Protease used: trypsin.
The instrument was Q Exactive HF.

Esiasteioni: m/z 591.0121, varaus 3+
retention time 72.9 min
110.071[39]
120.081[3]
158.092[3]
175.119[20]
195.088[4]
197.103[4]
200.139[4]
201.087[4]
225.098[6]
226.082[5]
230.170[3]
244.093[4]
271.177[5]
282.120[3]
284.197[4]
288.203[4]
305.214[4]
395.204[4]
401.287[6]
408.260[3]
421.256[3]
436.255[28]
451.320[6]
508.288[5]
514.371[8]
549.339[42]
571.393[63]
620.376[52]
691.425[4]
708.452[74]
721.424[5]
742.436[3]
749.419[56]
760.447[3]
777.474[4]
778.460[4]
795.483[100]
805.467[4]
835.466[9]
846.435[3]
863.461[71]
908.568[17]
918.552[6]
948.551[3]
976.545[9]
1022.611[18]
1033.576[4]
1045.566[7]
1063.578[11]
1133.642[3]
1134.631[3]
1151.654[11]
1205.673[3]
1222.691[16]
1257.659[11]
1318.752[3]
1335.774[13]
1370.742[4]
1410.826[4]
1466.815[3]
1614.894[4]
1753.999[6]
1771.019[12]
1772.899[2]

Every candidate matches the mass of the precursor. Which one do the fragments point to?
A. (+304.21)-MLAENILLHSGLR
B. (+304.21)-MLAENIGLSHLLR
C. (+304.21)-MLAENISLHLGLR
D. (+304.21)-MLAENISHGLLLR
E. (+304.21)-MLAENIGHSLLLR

(+304.21)-MLAENISHGLLLR, option D.

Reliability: 0.99
Peak labels: 795.48 y(7), 708.45 y(6), 863.46 b(5), 571.39 y(5), 749.42 b(4), 620.38 b(3), 549.34 b(2), 110.07 imm H, 436.26 b(1), 175.12 y(1), 1022.61 y(9), 908.57 y(8), 1222.69 y(11), 1335.77 y(12), 1771.02 p, 1151.65 y(10), 1063.58 b(7), 1257.66 b(9), 835.47 a(5), 976.55 b(6), 514.37 y(4), 1045.57 b(7)-18, 225.10 int(SH), 401.29 y(3), 721.42 a(4), 226.08 int(EN-18), 271.18 y(2)-17, 305.21 whole tag, 395.20 int(ISHG), 777.47 y(7)-18, 1370.74 b(10), 691.43 y(6)-17, 284.20 int(GLL), 195.09 int(HG), 288.20 y(2), 197.10 int(SH-28), 201.09 int(AE), 244.09 int(EN), 778.46 y(7)-17, 408.26 a(1), 1133.64 y(10)-18, 158.09 y(1)-17, 948.55 a(6), 282.12 int(SHG), 1205.67 y(11)-17, 1134.63 y(10)-17, 421.26 int(HGLL), 1318.75 y(12)-17, 846.44 b(5)-17